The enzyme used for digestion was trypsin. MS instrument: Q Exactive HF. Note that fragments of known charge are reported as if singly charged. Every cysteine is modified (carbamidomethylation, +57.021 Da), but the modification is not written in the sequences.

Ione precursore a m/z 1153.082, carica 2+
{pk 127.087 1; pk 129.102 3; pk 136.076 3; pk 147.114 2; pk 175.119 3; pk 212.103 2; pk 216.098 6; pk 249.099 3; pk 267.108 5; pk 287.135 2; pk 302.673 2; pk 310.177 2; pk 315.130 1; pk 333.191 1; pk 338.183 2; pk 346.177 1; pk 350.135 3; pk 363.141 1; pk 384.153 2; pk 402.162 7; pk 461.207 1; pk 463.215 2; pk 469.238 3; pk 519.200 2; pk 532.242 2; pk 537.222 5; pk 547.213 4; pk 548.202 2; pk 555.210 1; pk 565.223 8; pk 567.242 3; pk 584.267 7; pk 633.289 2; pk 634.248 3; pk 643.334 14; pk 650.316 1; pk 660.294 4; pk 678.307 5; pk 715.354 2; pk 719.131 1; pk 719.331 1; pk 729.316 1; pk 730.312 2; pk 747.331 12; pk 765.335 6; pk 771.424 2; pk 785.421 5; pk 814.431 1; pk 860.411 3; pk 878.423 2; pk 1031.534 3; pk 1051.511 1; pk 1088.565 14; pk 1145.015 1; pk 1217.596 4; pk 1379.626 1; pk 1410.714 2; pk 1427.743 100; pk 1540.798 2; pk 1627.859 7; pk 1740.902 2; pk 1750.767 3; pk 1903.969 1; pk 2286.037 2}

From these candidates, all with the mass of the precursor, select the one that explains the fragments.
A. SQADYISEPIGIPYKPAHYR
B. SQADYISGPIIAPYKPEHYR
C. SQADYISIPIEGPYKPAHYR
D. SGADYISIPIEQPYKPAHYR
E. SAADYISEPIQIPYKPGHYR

C, which is SQADYISIPIEGPYKPAHYR.

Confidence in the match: 99%
Fragment assignments:
1427.743,y_12
643.334,y_5
1088.565,b_10
747.331,b_7-18
565.223,b_5
1627.859,y_14
402.162,b_4
216.098,b_2
765.335,b_7
678.307,b_6
1217.596,b_11
660.294,b_6-18
547.213,b_5-18
860.411,b_8-18
1031.534,y_8
350.135,internal ADY
136.076,Y immonium
175.119,y_1
338.183,y_2
287.135,b_3
1540.798,y_13
463.215,internal ADYI
771.424,y_6
878.423,b_8
384.153,b_4-18
548.202,b_5-17
1410.714,y_12-17
650.316,a_6
1903.969,y_16
315.130,internal QAD
814.431,y_14^2